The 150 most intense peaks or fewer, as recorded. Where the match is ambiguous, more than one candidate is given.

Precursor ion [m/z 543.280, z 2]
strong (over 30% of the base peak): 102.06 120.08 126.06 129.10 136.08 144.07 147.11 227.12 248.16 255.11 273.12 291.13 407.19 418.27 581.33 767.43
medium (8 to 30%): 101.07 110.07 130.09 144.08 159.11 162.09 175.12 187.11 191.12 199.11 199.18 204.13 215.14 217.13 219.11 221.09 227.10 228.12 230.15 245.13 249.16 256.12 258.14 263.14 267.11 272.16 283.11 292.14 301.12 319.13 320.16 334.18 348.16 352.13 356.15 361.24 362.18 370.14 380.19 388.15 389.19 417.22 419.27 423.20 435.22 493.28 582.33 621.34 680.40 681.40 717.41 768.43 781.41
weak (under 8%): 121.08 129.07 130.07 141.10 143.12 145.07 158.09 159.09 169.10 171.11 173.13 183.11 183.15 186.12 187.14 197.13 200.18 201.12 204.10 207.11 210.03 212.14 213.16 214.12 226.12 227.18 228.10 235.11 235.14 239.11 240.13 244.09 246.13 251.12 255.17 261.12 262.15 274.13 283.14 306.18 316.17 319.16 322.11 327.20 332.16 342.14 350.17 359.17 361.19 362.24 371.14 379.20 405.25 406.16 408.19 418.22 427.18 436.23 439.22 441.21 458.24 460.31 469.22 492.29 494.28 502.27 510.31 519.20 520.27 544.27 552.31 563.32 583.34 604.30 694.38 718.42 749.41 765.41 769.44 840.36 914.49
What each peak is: 120.08 imm. F, 248.16 y2, 291.13 a2, 581.33 y5, 136.08 imm. Y, 144.07 a1, 767.43 y7, 129.10 y1-H2O, 418.27 y4, 147.11 y1, 407.19 int SVYG, 102.06 imm. E, 130.09 y1-NH3, 230.15 y2-H2O, 582.33 y5 iso1, 768.43 y7 iso1, 361.24 y3, 680.40 y6, 301.12 b2-H2O, 187.11 int SV, 320.16 int VYG, 292.14 a2 iso1, 221.09 int YG, 159.11 int SV-CO, 249.16 y2 iso1, 319.13 b2, 388.15 b3-H2O, 435.22 int YGIT, 215.14 int IT, 334.18 int FSV, 419.27 y4 iso1, 272.16 int GIT, 263.14 int VY, 681.40 y6 iso1, 408.19 int SVYG iso1, 143.12 int GI-CO, 235.11 int FS, 235.14 int VY-CO, 121.08 imm. F iso1, 201.12 y4-NH3++, 914.49 y8, 769.44 y7 iso2, 169.10 int SV-H2O, 563.32 y5-H2O, 350.17 int SVY, 171.11 int GI, 187.14 int IT-CO, 316.17 int FSV-H2O, 197.13 int IT-H2O, 406.16 b3, 583.34 y5 iso2, 207.11 int FS-CO, 436.23 int YGIT iso1, 145.07 a1 iso1, 332.16 int SVY-H2O, 749.41 y7-H2O, 362.24 y3 iso1
Sequence: [Acetyl]-EFSVYGITK
Match probability: 99%
PTMs: acetylation on the N-terminus
Molecular formula: C51H76N10O16
Monoisotopic mass: 1084.5441 Da
Intensity explained: 56%
Cleavages seen: 8 of 8
From protein: SUN domain-containing protein 3 (SUN3, Q8TAQ9)
Protein's organism: Homo sapiens

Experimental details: Sample species: Homo sapiens. The sample: material: ejaculated spermatozoa. Digestion protease: trypsin. The technique used to fragment the peptides was HCD.